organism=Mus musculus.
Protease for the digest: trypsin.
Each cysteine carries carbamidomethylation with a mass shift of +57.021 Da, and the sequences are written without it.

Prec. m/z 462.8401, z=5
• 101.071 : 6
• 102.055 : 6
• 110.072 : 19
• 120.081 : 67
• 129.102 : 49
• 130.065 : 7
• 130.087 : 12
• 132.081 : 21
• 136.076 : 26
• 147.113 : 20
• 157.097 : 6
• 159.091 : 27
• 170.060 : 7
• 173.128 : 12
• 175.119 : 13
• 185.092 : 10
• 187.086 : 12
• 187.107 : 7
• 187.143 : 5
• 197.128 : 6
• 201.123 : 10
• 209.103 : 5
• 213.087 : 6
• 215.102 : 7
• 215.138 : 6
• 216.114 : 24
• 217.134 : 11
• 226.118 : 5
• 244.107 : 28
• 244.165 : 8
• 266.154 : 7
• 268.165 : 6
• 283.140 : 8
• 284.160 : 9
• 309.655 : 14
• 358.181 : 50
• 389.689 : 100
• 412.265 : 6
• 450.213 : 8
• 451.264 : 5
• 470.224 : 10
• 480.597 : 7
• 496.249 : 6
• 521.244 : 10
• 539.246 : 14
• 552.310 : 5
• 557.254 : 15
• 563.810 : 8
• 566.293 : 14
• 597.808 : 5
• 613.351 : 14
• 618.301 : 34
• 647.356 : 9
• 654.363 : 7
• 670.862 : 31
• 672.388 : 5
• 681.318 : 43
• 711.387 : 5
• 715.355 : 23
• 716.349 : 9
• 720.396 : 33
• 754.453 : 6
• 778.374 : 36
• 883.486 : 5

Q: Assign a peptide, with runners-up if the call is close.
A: SPVADSAGWVDVDKETLQHKK (0.99)

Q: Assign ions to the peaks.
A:
- y1, 147.113
- y3, 412.265
- y6, 754.453
- y7, 883.486
- y9(2+), 563.810
- y10(2+), 613.351
- y11(2+), 670.862
- y12(2+), 720.396
- y12(3+), 480.597
- b2, 185.092
- b3, 284.160
- b5, 470.224
- b6, 557.254
- y1-18, 129.102
- y1-17, 130.087
- y12-18(2+), 711.387
- b3-18, 266.154
- b6-18, 539.246
- a2, 157.097
- internal-PVA, 268.165
- immonium Q, 101.071
- immonium E, 102.055
- immonium H, 110.072
- immonium W, 159.091

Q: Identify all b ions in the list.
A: b2, b3, b5 and b6.

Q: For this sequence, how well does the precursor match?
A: theoretical_mz=462.8403; error=-0.5 ppm.

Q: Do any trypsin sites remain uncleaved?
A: No cut occurred after K14 and K20, so the count is 2.

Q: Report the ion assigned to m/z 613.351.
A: It is y10(2+) at m/z 613.351: the last 10 residues (VDKETLQHKK), charge 2+.